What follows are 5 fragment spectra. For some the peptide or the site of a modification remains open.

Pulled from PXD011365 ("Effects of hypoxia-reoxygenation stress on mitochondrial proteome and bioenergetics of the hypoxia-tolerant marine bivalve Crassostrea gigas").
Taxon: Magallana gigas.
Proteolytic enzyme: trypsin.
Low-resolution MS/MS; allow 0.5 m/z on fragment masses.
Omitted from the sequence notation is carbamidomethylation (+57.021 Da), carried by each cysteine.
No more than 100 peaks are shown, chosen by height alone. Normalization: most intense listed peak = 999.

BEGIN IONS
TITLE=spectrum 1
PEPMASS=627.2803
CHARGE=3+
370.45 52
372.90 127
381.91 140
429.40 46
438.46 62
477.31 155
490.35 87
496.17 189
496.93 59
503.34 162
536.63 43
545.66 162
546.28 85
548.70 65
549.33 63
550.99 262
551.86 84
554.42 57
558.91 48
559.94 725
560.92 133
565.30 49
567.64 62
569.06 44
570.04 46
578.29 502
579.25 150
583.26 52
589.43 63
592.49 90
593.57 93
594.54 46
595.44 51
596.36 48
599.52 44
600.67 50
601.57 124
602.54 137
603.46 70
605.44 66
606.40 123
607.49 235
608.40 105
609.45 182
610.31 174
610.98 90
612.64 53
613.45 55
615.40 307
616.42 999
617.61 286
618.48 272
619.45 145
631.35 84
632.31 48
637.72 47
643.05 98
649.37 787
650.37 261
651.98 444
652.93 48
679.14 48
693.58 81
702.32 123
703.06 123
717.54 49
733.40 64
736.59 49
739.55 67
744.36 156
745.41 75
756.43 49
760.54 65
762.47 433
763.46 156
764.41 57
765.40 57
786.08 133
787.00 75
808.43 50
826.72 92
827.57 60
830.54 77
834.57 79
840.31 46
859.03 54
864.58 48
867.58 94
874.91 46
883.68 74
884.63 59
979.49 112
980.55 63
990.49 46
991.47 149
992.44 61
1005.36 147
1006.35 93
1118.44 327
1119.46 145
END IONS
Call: DYTHGDNSDIIATDSQK, confident
What each peak is: 381.91 [y7^2], 438.46 [y8^2], 477.31 [y4], 503.34 [b9^2], 546.28 [a5], 559.94 [b10^2], 578.29 [y5], 579.25 [y5 iso1], 616.42 [b11^2], 631.35 [y6-18], 649.37 [y6], 650.37 [y6 iso1], 651.98 [b12^2], 702.32 [b13^2], 762.47 [y7], 763.46 [y7 iso1], 867.58 [b16^2], 990.49 [y9], 1005.36 [b9], 1006.35 [b9 iso1], 1118.44 [b10], 1119.46 [b10 iso1]

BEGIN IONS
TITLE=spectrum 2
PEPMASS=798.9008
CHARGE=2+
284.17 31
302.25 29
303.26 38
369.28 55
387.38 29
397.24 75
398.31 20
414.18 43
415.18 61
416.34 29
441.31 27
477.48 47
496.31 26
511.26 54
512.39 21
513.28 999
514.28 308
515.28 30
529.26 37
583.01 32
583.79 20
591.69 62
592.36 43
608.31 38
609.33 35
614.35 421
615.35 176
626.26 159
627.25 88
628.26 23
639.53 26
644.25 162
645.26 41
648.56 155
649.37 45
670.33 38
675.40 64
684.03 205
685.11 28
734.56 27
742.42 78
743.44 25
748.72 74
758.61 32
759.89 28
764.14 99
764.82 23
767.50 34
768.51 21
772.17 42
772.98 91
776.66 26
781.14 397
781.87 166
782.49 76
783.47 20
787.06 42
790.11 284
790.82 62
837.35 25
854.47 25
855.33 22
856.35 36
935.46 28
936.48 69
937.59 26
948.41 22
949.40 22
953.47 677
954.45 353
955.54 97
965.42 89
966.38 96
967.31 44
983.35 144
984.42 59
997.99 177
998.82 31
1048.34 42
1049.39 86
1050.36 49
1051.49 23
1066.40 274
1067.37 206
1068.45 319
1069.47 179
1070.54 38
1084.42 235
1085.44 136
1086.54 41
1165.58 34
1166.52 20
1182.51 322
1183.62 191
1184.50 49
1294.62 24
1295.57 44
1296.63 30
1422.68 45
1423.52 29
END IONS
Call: LRQMDFYNPERK, leaning; alternatively LRQDMFYNPERK, doubtful
What each peak is (top candidate): 303.26 [y2], 414.18 [y3-18], 415.18 [y3-17], 626.26 [b5-18 or y5-17], 644.25 [b5], 645.26 [b5 iso1], 790.11 [precursor-18^2], 935.46 [y7-18], 953.47 [y7], 1068.45 [y8], 1069.47 [y8 iso1], 1165.58 [b9], 1166.52 [b9 iso1], 1182.51 [y9-17], 1183.62 [y9-17 iso1], 1294.62 [b10], 1422.68 [a11]

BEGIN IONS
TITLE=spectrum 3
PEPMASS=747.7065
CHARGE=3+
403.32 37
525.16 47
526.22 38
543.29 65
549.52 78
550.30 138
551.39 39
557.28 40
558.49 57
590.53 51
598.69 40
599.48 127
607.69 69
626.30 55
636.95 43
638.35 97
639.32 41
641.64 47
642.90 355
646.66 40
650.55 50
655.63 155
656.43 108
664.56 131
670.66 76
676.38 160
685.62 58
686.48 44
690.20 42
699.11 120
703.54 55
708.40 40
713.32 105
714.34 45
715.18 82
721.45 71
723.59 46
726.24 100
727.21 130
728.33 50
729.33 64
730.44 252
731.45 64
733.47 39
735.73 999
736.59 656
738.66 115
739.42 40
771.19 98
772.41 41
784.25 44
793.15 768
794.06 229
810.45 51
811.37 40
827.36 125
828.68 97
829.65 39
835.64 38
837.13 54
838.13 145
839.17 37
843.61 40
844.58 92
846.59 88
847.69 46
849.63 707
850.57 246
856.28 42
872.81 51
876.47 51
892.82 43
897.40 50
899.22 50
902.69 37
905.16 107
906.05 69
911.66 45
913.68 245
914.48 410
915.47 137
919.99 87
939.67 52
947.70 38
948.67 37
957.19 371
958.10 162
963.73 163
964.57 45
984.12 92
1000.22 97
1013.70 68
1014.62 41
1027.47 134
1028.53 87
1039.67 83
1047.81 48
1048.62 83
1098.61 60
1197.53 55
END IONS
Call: QNSDAQTKLEVLSNYFQQK, confident
What each peak is: 403.32 [y3], 550.30 [y4], 551.39 [y4 iso1], 638.35 [y16^3], 664.56 [b12^2], 713.32 [y5], 714.34 [y5 iso1], 727.21 [b7-18], 827.36 [y6], 846.59 [b15^2], 914.48 [y7], 915.47 [y7 iso1], 919.99 [b16^2], 984.12 [b17^2], 1000.22 [y17^2], 1027.47 [y8], 1028.53 [y8 iso1]

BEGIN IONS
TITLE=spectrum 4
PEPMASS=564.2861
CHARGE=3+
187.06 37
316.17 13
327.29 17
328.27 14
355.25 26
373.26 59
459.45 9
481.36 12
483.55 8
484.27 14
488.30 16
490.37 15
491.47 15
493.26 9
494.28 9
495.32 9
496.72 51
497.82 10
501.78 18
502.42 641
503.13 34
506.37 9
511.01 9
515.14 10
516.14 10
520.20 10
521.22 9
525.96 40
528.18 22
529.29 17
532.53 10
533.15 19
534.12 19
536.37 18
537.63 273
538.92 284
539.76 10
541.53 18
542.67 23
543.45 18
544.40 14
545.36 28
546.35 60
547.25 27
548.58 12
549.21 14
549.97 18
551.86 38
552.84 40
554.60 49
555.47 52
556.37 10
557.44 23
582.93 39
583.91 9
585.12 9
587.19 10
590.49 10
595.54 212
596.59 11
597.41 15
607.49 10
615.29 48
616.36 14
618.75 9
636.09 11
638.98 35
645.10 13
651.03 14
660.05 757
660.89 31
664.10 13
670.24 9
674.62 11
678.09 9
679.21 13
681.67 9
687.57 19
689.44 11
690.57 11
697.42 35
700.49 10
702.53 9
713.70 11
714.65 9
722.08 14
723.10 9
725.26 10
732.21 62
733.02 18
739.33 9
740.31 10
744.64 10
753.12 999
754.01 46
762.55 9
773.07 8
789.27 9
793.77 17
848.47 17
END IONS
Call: DAWEIPRESLEFAK, confident
What each peak is: 187.06 [b2], 355.25 [b3-18], 373.26 [b3], 502.42 [b4 or y12^3], 538.92 [y9^2], 595.54 [y10^2], 615.29 [b5], 616.36 [b5 iso1], 660.05 [y11^2], 753.12 [y12^2]

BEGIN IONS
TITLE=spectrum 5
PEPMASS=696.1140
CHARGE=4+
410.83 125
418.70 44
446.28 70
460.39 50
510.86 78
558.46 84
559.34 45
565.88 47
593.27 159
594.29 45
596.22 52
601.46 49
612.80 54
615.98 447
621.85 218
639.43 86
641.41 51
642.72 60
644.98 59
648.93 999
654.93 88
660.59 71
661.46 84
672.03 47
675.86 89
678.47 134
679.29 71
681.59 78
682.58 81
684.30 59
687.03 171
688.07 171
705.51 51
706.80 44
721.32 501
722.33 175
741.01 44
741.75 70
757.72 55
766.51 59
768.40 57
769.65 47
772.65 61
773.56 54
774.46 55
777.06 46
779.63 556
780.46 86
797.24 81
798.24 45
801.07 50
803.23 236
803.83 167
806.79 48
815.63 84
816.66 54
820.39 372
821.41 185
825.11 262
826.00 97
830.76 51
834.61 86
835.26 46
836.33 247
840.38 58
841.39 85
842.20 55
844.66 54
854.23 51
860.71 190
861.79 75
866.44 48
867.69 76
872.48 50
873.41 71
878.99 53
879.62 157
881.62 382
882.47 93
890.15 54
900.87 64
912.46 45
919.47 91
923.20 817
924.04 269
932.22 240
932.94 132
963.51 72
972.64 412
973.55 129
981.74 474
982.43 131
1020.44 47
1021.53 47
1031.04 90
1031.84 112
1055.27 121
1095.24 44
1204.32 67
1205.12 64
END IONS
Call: VYTAEETKHIFSELLTVVQM[Oxidation]AVEK, confident
What each peak is: 410.83 [y7^2], 446.28 [y4], 593.27 [y5], 594.29 [y5 iso1], 621.85 [b16^3], 654.93 [b17^3], 721.32 [y6], 722.33 [y6 iso1], 779.63 [b20^3], 803.23 [b21^3 or y7-17], 820.39 [y7], 821.41 [y7 iso1], 825.11 [b14^2], 836.33 [b22^3], 881.62 [b15^2], 919.47 [y8], 923.20 [b16-18^2], 932.22 [b16^2], 972.64 [b17-18^2], 981.74 [b17^2], 1020.44 [y9], 1031.04 [b18^2]